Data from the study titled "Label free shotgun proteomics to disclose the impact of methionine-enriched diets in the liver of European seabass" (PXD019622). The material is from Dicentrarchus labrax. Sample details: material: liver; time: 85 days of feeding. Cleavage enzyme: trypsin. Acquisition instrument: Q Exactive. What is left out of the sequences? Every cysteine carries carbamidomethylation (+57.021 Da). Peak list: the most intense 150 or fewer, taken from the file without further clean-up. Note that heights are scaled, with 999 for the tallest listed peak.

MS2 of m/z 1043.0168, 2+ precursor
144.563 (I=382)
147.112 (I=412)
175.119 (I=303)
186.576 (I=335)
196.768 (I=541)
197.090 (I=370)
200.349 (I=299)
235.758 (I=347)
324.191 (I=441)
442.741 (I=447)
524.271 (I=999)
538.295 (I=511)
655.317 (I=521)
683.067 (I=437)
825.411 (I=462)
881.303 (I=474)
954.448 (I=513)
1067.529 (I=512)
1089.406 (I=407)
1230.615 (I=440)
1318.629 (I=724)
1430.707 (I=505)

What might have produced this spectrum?
(pyro)-QIVAEMLSYLETADYSIR
Reliability: high

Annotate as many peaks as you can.
524.271: b5
655.317: b6
954.448: y8
1067.529: y9
538.295: y4
1430.707: y12
825.411: y7
324.191: b3
1230.615: y10
175.119: y1

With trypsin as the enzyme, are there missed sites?
No, none.

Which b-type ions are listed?
b3, b5 and b6.

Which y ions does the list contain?
y1, y4, y7, y8, y9, y10 and y12.

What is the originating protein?
AP-2 complex subunit alpha (A0A8C4DYM9), residues 455 to 472; number of other genes with the same peptide: 10.